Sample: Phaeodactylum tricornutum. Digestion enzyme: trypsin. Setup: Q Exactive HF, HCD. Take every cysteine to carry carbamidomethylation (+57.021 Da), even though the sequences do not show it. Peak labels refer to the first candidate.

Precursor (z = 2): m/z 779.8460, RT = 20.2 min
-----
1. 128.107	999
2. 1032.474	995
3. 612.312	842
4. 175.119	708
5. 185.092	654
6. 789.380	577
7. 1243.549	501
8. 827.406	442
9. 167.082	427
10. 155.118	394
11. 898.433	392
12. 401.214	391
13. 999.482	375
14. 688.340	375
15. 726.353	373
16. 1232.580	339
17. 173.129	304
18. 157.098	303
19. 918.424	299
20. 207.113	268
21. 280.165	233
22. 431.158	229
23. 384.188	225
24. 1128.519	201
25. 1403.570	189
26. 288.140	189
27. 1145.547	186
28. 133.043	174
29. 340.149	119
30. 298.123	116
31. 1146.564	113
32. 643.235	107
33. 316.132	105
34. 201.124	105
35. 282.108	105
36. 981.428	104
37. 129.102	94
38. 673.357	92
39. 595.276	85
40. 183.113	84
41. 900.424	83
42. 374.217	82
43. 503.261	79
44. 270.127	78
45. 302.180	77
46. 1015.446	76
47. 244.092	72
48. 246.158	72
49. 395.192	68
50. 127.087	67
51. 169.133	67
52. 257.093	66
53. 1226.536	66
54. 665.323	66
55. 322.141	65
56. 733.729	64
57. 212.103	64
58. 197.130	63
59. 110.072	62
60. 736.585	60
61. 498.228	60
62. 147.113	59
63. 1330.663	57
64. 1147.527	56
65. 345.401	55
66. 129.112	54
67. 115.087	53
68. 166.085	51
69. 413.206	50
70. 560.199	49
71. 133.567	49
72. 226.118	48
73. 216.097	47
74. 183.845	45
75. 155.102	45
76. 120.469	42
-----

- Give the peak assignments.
  175.119,y1 +R
401.214,y3 +PE
612.312,y5 +PN
726.353,y6 +N
827.406,y7 +T
898.433,y8 +A
999.482,y9 +T
1128.519,y10 +E
1243.549,y11 +D
1403.570,y12 +C
316.132,b2 +(+42.01)-LC
431.158,b3 +D
560.199,b4 +E
384.188,y3-NH3
498.228,y4-NH3
595.276,y5-NH3
1226.536,y11-NH3
298.123,b2-H2O
643.235,b5-H2O
128.107,a1
288.140,a2
212.103,internal NP
216.097,internal TN
129.112,immonium R
133.043,immonium C(cam)

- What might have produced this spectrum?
  1. (+42.01)-LCDETATNPNPER	probable, 90%

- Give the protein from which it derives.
  Uncharacterized protein (PTTT1_LOCUS14381, A0A8J9S3R9), residues 131 to 143 (other genes whose proteins hold it: 1).

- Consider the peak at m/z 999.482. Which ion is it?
  Assignment for m/z 999.482: y9, i.e. the last 9 residues (TATNPNPER), charge 1+.

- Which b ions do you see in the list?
  b2, b3 and b4.

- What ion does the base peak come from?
  You are looking at a1 at m/z 128.107, which corresponds to the first residue (L), charge 1+, minus CO.